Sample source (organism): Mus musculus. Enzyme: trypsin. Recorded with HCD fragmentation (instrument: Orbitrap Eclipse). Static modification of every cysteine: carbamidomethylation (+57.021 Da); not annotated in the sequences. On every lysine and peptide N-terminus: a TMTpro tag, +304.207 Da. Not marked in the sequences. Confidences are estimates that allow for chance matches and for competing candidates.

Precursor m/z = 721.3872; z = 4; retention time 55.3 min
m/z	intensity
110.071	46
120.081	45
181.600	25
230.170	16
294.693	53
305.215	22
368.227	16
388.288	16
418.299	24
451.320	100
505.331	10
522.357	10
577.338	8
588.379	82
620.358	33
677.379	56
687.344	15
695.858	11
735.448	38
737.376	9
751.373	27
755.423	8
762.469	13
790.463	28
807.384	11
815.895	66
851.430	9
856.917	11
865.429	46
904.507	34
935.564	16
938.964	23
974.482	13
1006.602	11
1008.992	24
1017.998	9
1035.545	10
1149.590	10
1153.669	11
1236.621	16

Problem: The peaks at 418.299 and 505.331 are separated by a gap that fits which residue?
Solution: Gap of 87.032 observed, consistent with residue mass 87.032 for serine (S).

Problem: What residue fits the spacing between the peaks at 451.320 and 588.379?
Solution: The gap is 137.059, which matches histidine (H), residue mass 137.059.

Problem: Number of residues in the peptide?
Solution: Number of residues: 20.

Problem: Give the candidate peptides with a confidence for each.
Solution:
- ISDGINMNSHQEVFASLFHK [very strong]

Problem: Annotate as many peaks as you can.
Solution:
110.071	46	immonium H
120.081	45	immonium F
181.600	25	?
230.170	16	?
294.693	53	y2^2
305.215	22	intact tag
368.227	16	y3^2
388.288	16	?
418.299	24	b1
451.320	100	y1
505.331	10	b2
522.357	10	?
577.338	8	y7^2
588.379	82	y2
620.358	33	b3
677.379	56	b4
687.344	15	b10^2
695.858	11	?
735.448	38	y3
737.376	9	?
751.373	27	b11^2
755.423	8	y10^2
762.469	13	a5
790.463	28	b5
807.384	11	b12-NH3^2
815.895	66	b12^2
851.430	9	?
856.917	11	b13-NH3^2
865.429	46	b13^2
904.507	34	b6
935.564	16	y5
938.964	23	b14^2
974.482	13	b15^2
1006.602	11	y6
1008.992	24	b16-H2O^2
1017.998	9	b16^2
1035.545	10	b7
1149.590	10	b8
1153.669	11	y7
1236.621	16	b9